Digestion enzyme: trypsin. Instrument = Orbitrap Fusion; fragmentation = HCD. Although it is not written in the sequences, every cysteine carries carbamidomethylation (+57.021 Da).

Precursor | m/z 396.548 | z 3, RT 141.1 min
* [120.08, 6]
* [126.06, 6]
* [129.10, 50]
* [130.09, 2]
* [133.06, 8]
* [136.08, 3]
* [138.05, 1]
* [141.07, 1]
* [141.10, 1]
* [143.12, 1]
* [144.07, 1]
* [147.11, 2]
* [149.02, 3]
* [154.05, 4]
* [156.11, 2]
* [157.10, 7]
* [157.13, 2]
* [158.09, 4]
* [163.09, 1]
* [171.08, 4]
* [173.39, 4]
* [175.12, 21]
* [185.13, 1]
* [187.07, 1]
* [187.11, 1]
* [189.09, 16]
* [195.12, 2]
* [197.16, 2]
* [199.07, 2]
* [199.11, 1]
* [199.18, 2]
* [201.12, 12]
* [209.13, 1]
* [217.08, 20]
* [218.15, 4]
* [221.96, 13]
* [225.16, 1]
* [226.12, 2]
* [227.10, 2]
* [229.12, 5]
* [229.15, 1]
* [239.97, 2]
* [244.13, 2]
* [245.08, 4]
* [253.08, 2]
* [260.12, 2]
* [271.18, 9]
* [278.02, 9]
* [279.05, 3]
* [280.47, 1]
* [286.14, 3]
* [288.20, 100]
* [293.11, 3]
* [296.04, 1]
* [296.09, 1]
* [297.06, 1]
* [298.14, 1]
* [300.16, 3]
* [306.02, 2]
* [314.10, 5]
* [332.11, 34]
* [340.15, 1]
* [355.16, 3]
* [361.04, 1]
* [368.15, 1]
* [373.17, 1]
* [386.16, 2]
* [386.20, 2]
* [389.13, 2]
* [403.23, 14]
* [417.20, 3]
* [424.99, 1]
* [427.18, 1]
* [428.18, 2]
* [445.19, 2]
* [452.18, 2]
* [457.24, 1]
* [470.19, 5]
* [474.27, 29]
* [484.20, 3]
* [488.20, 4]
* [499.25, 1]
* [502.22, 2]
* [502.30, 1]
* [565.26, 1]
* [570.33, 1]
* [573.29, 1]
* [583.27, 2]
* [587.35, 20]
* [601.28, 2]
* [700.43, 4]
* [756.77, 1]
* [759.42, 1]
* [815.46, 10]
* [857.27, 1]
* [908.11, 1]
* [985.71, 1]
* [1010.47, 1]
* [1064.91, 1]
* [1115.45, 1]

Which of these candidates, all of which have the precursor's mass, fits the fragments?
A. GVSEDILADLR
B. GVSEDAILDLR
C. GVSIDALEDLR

GVSEDILADLR, option A. Matched ions (b and y): 12 for A, 9 for B and 5 for C.

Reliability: 99%
Peaks accounted for: 175.12 -> y1 | 288.20 -> y2 | 403.23 -> y3 | 474.27 -> y4 | 587.35 -> y5 | 700.43 -> y6 | 815.46 -> y7 | 157.10 -> b2 | 244.13 -> b3 | 373.17 -> b4 | 488.20 -> b5 | 601.28 -> b6 | 158.09 -> y1-NH3 | 271.18 -> y2-NH3 | 386.20 -> y3-NH3 | 457.24 -> y4-NH3 | 570.33 -> y5-NH3 | 226.12 -> b3-H2O | 355.16 -> b4-H2O | 470.19 -> b5-H2O | 583.27 -> b6-H2O | 129.10 -> a2 | 573.29 -> a6 | 157.13 -> internal LA-CO | 185.13 -> internal LA | 187.07 -> internal AD | 187.11 -> internal VS | 189.09 -> internal SE-CO | 199.07 -> internal SE-H2O | 201.12 -> internal DI-CO | 217.08 -> internal SE | 229.12 -> internal DI | 245.08 -> internal ED | 300.16 -> internal LAD | 314.10 -> internal SED-H2O | 332.11 -> internal SED | 445.19 -> internal SEDI